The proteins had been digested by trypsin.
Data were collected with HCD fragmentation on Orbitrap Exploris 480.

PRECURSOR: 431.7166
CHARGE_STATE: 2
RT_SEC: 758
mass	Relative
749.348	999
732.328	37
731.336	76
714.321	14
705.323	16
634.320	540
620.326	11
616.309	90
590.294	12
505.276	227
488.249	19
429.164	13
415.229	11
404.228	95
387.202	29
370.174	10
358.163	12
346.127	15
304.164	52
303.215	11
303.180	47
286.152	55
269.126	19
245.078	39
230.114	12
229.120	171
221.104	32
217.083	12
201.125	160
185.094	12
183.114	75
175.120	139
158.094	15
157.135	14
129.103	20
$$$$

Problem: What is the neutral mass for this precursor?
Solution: From (m/z − 1.00728) × 2 we get 861.419 Da.

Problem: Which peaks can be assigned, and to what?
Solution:
m/z 175.120: y1 +R
m/z 303.180: y2 +Q
m/z 404.228: y3 +T
m/z 505.276: y4 +T
m/z 634.320: y5 +E
m/z 749.348: y6 +D
m/z 229.120: b2 +ID
m/z 358.163: b3 +E
m/z 158.094: y1-NH3
m/z 286.152: y2-NH3
m/z 387.202: y3-NH3
m/z 488.249: y4-NH3
m/z 616.309: y5-H2O
m/z 731.336: y6-H2O
m/z 732.328: y6-NH3
m/z 201.125: a2
m/z 217.083: DE-CO internal
m/z 230.114: TQ internal
m/z 245.078: DE internal
m/z 346.127: DET internal

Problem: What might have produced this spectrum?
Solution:
  IDETTQR (confidence 99%)

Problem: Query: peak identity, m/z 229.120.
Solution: The signal at m/z 229.120 is annotated b2: the first 2 residues (ID), charge 1+.